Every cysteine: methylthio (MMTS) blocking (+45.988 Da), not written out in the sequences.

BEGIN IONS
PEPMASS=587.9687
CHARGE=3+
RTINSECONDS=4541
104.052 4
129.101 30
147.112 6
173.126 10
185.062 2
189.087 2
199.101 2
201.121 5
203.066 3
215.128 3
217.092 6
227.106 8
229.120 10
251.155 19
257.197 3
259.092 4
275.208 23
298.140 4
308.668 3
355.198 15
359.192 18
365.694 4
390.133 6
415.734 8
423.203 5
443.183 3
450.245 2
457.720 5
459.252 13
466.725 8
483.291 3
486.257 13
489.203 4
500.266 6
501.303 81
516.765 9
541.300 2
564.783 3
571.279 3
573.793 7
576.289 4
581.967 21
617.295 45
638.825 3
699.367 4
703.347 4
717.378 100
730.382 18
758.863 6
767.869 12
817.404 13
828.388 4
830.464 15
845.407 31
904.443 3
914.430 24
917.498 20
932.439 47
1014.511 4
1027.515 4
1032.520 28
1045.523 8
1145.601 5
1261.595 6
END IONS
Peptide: KVEEMIDSITDPEKK
Probability correct: 99%
Chemical formula: C75H128N18O28S
Monoisotopic mass: 1760.8866 Da
Precursor error: -1.3 ppm
Intensity explained: 92%
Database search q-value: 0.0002
Protein: F-BAR domain-containing protein (HPBE_LOCUS9834, A0A3P7ZEG5)
Observed mass: 1760.884 Da
Fragment assignments: {"y6": 717.378, "y4": 501.303, "b8": 932.439, "b5": 617.295, "b7": 845.407, "y1-H2O": 129.101, "y9": 1032.520, "b8-H2O": 914.430, "y2": 275.208, "prec-H2O+++": 581.967, "y8": 917.498, "y4++": 251.155, "b6": 730.382, "y6++": 359.192, "PEK internal": 355.198, "y7": 830.464, "y8++": 459.252, "b4": 486.257, "y14++": 817.404, "y13++": 767.869, "VE internal": 229.120, "y9++": 516.765, "b8++": 466.725, "y7++": 415.734, "b9": 1045.523, "b10++": 573.793, "y1": 147.112, "EEM internal": 390.133, "y13-H2O++": 758.863, "b11": 1261.595, "b7++": 423.203, "b8-H2O++": 457.720, "y10": 1145.601, "M immonium": 104.052, "EE internal": 259.092, "b6++": 365.694, "VEEM internal": 489.203, "y12++": 703.347, "y6-H2O": 699.367, "b7-NH3": 828.388, "y9-H2O": 1014.511, "b9-H2O": 1027.515, "y4-H2O": 483.291, "a8": 904.443, "y11++": 638.825, "y5++": 308.668, "b10-H2O++": 564.783, "DS internal": 203.066, "y2-H2O": 257.197, "y8-H2O++": 450.245}

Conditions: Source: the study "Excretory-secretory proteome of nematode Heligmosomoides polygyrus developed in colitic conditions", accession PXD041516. Taxonomy: Heligmosomoides polygyrus bakeri. Sample conditions: material: excretory-secretory products; time: L4 stage (6 days post infection). Proteins were proteolysed with trypsin. For these measurements the instrument was LTQ Orbitrap Elite.